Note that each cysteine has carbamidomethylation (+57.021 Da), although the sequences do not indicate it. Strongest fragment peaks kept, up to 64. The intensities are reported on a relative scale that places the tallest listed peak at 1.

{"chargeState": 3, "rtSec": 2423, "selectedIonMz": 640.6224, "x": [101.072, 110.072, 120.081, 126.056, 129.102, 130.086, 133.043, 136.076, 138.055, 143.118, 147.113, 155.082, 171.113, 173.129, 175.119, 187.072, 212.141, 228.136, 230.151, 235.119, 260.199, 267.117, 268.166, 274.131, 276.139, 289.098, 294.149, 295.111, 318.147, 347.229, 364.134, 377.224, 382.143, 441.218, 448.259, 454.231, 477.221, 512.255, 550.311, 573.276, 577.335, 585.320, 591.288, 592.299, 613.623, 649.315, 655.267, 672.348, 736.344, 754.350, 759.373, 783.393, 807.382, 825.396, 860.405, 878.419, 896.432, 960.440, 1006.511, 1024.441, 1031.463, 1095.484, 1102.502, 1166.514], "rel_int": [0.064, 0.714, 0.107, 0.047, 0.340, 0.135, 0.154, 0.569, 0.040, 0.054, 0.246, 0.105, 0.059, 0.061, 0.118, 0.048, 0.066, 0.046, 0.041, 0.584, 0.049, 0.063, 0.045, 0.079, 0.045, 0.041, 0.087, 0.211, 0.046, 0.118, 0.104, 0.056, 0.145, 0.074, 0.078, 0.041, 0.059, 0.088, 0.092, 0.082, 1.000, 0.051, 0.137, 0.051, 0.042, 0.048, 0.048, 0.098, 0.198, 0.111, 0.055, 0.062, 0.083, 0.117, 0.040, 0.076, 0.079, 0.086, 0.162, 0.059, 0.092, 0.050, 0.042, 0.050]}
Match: HPGLGEYAACQSHAFM(ox)K
Conf.: 0.99
Close rivals: none close
Chemical formula: C83H122N24O25S2 | Calculated monoisotopic mass: 1918.8454 Da | Bond coverage: 11 of 16 | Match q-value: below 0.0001
Fragment matches: 101.072 imm Q; 110.072 imm H; 120.081 imm F; 129.102 y1-H2O; 130.086 y1-NH3; 133.043 imm C(cam); 136.076 imm Y; 143.118 int GL-CO; 147.113 y1; 155.082 int PG; 171.113 int GL; 187.072 int GE; 228.136 int GLG; 230.151 y2-CH4SO; 235.119 b2; 267.117 int FM(ox)-CO; 268.166 int PGL; 274.131 b3-H2O; 276.139 y2-H2O; 289.098 int CQ; 294.149 y2; 295.111 int FM(ox); 441.218 y3; 448.259 y4-CH4SO; 454.231 int PGLGE; 512.255 y4; 573.276 b6-H2O; 585.320 y5-CH4SO; 591.288 b6; 649.315 y5; 672.348 y6-CH4SO; 736.344 y6; 754.350 b7; 807.382 b8-H2O; 825.396 b8; 878.419 b9-H2O; 896.432 b9; 960.440 precursor++; 1024.441 y8; 1095.484 y9; 1166.514 y10

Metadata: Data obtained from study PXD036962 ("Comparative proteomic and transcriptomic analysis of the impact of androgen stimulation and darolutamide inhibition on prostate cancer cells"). The sample was obtained from Homo sapiens. Proteolytic enzyme: trypsin. Acquisition: HCD on Q Exactive Plus.